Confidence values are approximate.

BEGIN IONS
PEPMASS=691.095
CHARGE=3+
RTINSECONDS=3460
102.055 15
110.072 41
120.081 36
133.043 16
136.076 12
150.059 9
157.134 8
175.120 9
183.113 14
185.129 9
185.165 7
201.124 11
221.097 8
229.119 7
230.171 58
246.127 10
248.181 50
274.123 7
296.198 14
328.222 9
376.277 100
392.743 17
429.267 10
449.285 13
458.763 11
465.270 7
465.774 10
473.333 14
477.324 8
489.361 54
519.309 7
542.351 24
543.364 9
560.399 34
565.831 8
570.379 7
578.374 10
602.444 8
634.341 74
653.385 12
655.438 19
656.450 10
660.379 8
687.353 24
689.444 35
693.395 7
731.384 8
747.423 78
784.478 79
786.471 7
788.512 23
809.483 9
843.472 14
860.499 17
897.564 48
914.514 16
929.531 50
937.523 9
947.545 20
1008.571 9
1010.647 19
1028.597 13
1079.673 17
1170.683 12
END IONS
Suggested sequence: [TMT6plex]-AQIIELLC[Carbamidomethyl]IVEALK[TMT6plex]
Assignment confidence: very high, 99%
Modifications: a TMT 6/10/11-plex tag on the N-terminus, carbamidomethylation on C8 and a TMT 6/10/11-plex tag on K14
Protein's organism: Homo sapiens
Measured neutral mass: 2070.263 Da
Fragment ions: 376.277 -> y1; 784.478 -> b5; 230.171 -> intact tag; 489.361 -> y2; 897.564 -> b6; 689.444 -> y4; 560.399 -> y3; 542.351 -> b3; 788.512 -> y5; 1010.647 -> b7; 655.438 -> b4; 133.043 -> immonium C(cam); 102.055 -> immonium E; 1170.683 -> b8; 429.267 -> b2

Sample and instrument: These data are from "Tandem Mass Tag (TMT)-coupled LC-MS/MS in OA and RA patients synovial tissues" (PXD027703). The sample was obtained from Homo sapiens. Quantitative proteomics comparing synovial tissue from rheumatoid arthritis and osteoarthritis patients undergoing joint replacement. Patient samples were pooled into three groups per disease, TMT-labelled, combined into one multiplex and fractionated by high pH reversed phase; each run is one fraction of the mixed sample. Experimental condition: run type: fraction series; material: synovial tissue; mixed groups: rheumatoid arthritis pools and osteoarthritis pools; extract: high pH reversed-phase peptide fraction. The proteins had been digested by trypsin. Spectra from Q Exactive, fragmentation method HCD.